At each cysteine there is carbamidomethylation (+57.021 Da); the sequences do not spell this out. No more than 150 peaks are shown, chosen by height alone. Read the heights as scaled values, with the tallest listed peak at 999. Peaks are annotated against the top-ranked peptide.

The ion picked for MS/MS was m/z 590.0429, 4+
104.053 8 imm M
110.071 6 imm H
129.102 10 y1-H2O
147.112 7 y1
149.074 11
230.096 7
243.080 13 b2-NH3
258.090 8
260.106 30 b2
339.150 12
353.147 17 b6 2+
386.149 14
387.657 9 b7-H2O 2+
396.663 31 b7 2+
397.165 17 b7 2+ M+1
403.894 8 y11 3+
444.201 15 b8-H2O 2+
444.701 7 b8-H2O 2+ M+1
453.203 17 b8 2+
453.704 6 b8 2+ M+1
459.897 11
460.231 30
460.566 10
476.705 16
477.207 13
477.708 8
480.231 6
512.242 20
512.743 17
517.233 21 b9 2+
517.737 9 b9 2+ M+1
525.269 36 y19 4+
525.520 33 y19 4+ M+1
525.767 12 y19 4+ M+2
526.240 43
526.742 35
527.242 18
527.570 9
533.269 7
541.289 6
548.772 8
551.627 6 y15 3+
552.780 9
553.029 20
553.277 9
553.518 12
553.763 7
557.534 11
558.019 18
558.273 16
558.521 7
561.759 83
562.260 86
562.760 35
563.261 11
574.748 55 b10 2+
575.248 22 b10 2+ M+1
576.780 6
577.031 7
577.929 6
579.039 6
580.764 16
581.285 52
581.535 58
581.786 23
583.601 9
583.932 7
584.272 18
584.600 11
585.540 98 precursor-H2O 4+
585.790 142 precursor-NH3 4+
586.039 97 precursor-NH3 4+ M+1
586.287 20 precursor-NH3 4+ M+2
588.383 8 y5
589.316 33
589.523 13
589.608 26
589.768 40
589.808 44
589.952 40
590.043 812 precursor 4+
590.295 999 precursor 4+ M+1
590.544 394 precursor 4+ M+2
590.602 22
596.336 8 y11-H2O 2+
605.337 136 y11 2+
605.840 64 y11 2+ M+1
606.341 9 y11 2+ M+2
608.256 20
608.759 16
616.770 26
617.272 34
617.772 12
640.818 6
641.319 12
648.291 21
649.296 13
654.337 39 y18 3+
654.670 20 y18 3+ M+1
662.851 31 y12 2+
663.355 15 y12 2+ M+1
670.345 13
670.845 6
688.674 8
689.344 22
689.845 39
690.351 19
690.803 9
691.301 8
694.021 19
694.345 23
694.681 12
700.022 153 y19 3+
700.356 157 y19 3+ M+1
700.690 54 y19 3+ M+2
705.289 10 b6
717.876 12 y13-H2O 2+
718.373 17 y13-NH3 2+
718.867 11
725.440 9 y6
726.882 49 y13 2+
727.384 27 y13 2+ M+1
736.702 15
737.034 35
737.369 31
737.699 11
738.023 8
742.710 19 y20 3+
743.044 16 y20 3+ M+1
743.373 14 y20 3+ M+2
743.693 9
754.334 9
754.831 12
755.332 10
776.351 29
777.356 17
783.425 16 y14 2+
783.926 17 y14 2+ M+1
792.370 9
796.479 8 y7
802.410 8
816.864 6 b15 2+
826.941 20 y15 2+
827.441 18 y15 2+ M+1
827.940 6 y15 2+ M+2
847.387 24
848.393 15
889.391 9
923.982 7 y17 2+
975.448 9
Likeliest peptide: MQHNGHSLQDPSTQAHTRALK - 99%
Formula: C97H157N35O32S
Residues the ladder does not order: G5-H6, P11-Q14, T17-L20
Probable second peptide in the scan: HRTCEGGPGVAPCQAQDTEQR/4 at m/z 589.26, with 533.269 y4; 648.291 y5; 776.351 y6; 847.387 y7; 975.448 y8

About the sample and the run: Sample details: run type: standard. Fragmentation was carried out by HCD. These are synthetic peptides, not a digest.